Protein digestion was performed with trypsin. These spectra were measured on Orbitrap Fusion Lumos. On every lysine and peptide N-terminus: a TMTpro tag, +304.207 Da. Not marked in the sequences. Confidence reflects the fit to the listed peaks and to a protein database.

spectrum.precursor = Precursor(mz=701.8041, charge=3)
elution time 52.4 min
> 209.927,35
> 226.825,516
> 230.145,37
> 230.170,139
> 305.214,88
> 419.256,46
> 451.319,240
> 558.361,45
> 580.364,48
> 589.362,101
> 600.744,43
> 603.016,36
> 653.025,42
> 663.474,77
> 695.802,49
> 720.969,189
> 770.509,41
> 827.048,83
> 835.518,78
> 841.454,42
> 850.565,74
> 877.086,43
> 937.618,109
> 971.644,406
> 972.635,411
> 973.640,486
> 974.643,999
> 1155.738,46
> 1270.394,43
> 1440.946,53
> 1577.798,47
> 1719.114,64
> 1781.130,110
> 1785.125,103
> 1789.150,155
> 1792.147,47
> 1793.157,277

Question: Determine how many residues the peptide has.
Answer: A total of 8 residues.

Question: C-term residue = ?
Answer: Lysine (K).

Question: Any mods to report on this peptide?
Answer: No modification to report.

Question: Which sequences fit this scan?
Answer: VKKGDVLK, confident

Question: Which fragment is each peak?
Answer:
ion	m/z
tag ion	305.214
y1	451.319
y3	663.474
prec-H2O³⁺	695.802
b5²⁺	720.969
b6²⁺	770.509
b7²⁺	827.048
y5	835.518
y7²⁺	850.565
b5	1440.946

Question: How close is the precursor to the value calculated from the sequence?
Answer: Calculated m/z 701.8051 implies an error of -1.4 ppm.

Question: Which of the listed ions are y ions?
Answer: y1, y3, y5 and y7.